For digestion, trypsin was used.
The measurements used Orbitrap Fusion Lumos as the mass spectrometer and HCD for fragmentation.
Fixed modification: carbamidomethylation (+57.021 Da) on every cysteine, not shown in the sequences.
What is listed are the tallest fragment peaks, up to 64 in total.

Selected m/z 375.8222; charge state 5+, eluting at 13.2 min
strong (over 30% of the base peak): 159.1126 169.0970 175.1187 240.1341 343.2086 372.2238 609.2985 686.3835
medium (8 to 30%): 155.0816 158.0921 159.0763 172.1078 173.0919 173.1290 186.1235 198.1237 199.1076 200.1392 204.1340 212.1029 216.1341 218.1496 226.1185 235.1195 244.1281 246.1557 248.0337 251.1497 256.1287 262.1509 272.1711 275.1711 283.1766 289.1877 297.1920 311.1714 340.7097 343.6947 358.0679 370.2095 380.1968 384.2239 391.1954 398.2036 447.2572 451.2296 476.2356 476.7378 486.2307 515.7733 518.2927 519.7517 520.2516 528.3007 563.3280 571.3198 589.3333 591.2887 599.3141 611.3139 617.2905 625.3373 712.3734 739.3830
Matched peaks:
218.1496: y2
289.1877: y3
447.2572: y5
518.2927: y6
589.3333: y7
686.3835: y8
343.6947: y8++
169.0970: b2
240.1341: b3
200.1392: y2-H2O
571.3198: y7-H2O
372.2238: parent-H2O^5
256.1287: PAS internal
297.1920: PAK internal
311.1714: PAAA internal
384.2239: KPAS internal
398.2036: PAAAS internal
First choice: APAKPASKPAAAKPAAASAAK
Assignment confidence: 90%
Alternative assignments: none
Theoretical neutral mass: 1874.0738 Da; Precursor error: +0.4 ppm; Share of listed intensity explained: 31%; Bonds covered: 8 of 20; Observed mass: 1874.075 Da; Residues the ladder does not order: A1-P2, K4-K13, A17-S18, A20-K21